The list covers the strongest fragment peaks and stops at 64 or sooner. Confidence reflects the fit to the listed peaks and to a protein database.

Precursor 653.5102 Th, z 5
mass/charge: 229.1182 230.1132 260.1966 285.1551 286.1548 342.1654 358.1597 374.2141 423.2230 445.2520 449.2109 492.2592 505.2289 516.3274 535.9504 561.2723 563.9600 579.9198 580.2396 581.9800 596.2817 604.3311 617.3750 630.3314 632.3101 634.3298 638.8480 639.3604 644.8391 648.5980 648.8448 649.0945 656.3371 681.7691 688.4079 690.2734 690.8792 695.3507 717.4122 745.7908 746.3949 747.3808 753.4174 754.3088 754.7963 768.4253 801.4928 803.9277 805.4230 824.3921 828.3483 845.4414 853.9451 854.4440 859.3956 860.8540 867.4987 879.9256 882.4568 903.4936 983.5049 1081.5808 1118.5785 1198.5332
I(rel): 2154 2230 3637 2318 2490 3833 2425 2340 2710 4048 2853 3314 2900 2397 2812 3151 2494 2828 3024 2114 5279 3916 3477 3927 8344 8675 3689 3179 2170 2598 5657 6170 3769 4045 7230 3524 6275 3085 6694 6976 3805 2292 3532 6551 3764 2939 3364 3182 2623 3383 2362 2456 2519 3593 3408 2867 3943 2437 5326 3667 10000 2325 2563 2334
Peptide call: QQHEMC(cam)LNHSNQFTQLGNITETTKFEK - fairly confident, 90%
Modifications: carbamidomethylation on C6
Mass error: +0.3 ppm
Explained intensity: 29%
Backbone bonds with an ion: 9 of 26
From protein: Coiled-coil and C2 domain-containing protein 1A (CC2D1A, Q6P1N0)
Residues: 585-611
Taxon: Homo sapiens
Annotated peaks: y8 983.5049; y11 2+ 634.3298; b12-NH3 2+ 745.7908; b12 2+ 754.3088; y12 2+ 690.8792; y7 882.4568; b11-NH3 2+ 681.7691; y13-NH3 2+ 746.3949; y6 753.4174; b11 2+ 690.2734; y8 2+ 492.2592; y3 423.2230; y14 2+ 805.4230; int LGN 285.1551

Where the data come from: The sample was obtained from Homo sapiens. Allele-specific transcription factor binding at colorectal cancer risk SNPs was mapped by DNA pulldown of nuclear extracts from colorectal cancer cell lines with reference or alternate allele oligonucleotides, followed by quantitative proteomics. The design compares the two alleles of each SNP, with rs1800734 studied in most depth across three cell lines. Conditions of this sample: strain: LoVo. Enzymatic digestion was performed using trypsin. Fragmentation: HCD.